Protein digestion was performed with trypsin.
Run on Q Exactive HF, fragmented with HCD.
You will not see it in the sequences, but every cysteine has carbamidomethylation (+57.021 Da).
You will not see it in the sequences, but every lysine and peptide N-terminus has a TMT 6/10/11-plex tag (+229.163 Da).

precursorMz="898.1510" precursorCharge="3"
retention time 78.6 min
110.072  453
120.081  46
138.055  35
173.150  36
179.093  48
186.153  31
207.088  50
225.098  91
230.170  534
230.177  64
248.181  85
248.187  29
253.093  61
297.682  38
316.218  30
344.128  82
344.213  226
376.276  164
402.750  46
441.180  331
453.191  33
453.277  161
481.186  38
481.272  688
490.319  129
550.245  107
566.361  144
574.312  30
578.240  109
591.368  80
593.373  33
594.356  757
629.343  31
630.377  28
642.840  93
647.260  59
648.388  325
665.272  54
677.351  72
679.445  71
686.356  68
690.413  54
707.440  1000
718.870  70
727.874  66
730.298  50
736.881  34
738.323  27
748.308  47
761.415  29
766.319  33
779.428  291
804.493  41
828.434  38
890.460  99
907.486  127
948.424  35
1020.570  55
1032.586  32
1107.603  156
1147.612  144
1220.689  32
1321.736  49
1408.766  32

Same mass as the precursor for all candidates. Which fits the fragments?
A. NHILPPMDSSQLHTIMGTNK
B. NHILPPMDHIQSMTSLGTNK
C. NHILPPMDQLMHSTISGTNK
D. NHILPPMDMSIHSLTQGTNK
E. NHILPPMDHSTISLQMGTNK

E. Matched b and y fragment ions: 15 for A, 16 for B, 14 for C, 14 for D and 24 for E.

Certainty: 99%
Peak annotations:
- H immonium, 110.072
- internal HS-H2O, 207.088
- internal HS, 225.098
- whole tag, 230.170
- internal DH, 253.093
- b3++, 297.682
- a1+, 316.218
- internal PMD, 344.128
- b1+, 344.213
- y1+, 376.276
- b5++, 402.750
- internal PPMD, 441.180
- a2+, 453.277
- internal PMDH, 481.186
- b2+, 481.272
- y2+, 490.319
- a3+, 566.361
- b8++, 574.312
- internal PPMDH, 578.240
- y3+, 591.368
- b3+, 594.356
- y4-H2O+, 630.377
- b9++, 642.840
- y4+, 648.388
- internal PPMDHS, 665.272
- b10-H2O++, 677.351
- a4+, 679.445
- b10++, 686.356
- b4-NH3+, 690.413
- b4+, 707.440
- b11-H2O++, 727.874
- b11++, 736.881
- y5-H2O+, 761.415
- y5+, 779.428
- b5+, 804.493
- y6-NH3+, 890.460
- y6+, 907.486
- y7+, 1020.570
- b7+, 1032.586
- y8+, 1107.603
- b8+, 1147.612
- y9+, 1220.689
- y10+, 1321.736
- y11+, 1408.766